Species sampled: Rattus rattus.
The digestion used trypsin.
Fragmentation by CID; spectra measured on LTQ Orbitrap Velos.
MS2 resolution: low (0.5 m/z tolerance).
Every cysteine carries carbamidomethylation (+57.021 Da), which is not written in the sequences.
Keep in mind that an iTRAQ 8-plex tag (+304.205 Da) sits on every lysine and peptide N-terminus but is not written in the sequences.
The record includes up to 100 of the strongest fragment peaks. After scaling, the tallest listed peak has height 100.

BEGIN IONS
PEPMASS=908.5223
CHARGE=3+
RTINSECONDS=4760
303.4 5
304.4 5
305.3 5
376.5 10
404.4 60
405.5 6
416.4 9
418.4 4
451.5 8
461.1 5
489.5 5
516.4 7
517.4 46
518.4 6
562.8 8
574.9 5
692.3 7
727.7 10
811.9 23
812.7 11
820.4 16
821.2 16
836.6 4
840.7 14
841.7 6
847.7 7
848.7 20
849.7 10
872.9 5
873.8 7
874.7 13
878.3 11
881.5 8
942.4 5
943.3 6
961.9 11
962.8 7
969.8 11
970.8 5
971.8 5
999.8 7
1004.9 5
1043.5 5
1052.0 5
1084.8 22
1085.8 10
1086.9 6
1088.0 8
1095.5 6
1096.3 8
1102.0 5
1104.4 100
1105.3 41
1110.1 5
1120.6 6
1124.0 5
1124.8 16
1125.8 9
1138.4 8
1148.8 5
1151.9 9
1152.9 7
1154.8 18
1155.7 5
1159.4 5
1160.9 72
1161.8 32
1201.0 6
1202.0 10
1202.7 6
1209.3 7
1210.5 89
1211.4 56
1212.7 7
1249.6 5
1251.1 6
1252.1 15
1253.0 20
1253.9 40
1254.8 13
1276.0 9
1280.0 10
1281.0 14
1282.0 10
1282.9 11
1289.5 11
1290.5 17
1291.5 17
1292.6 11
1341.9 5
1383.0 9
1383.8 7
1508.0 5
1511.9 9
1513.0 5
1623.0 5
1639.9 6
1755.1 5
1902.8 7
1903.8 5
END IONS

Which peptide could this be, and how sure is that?
VLPLLEDQEEEYLKLQR
Confidence in the match: near certain

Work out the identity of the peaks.
y15(2+) = 1104.4, y16(2+) = 1160.9, b1 = 404.4, b2 = 517.4, y7 = 1253.9, b7 = 1084.8, y4 = 848.7, b14(2+) = 1154.8, y10(2+) = 820.4, y6 = 1124.8, b5 = 840.7, y7+i = 1254.8, b6 = 969.8, y5 = 961.9, y11(2+) = 878.3, a1 = 376.5, b7+i = 1085.8, y4+i = 849.7, b4 = 727.7, y3 = 416.4, y16-H2O(2+) = 1151.9, y8 = 1383.0, y9 = 1511.9, y6+i = 1125.8, y8(2+) = 692.3, y5+i = 962.8, b8 = 1212.7, y8+i = 1383.8, b5+i = 841.7, b1+i = 405.5, y10 = 1639.9, b2+i = 518.4, a2 = 489.5, b9 = 1341.9, y11 = 1755.1, b6+i = 970.8, y10-NH3 = 1623.0, y9+i = 1513.0, y2 = 303.4